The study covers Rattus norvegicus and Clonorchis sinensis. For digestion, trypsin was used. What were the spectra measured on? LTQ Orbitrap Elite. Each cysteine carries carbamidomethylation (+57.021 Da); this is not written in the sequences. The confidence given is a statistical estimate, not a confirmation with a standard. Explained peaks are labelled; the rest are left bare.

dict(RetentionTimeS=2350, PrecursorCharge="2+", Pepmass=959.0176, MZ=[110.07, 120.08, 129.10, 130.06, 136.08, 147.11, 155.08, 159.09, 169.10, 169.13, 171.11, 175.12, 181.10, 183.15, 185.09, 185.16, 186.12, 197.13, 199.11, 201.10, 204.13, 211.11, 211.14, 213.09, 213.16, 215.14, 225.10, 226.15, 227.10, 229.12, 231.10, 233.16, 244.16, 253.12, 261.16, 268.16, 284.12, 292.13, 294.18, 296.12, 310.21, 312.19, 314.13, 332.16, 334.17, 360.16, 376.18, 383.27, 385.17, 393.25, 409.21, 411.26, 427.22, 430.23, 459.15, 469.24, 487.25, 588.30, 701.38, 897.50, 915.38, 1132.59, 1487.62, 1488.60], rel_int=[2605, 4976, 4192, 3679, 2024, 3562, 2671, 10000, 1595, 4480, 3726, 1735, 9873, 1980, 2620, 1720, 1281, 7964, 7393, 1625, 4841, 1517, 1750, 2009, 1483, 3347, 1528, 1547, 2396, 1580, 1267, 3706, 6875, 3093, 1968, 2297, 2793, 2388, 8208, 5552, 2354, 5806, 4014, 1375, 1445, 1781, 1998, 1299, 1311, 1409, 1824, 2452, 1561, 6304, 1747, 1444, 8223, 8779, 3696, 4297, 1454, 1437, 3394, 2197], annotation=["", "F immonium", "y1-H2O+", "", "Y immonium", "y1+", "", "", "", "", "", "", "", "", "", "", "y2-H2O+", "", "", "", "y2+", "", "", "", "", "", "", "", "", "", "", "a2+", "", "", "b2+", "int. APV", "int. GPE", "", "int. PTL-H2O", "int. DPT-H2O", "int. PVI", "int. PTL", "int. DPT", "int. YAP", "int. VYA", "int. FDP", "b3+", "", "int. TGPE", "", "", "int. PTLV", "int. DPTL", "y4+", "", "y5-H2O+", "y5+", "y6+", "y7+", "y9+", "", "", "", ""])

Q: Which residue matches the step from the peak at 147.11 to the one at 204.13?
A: The separation is 57.02, consistent with glycine (G) at residue mass 57.02.

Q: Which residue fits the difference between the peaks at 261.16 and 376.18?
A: The step is 115.02; aspartate (D) has residue mass 115.03 and matches it.

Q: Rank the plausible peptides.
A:
1) IFDPTLVYAPVITGPEGK | 99%

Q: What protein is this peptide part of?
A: Hemicentin-1 (CLF_107045, G7YQD0, Clonorchis sinensis), residues 1767 to 1784.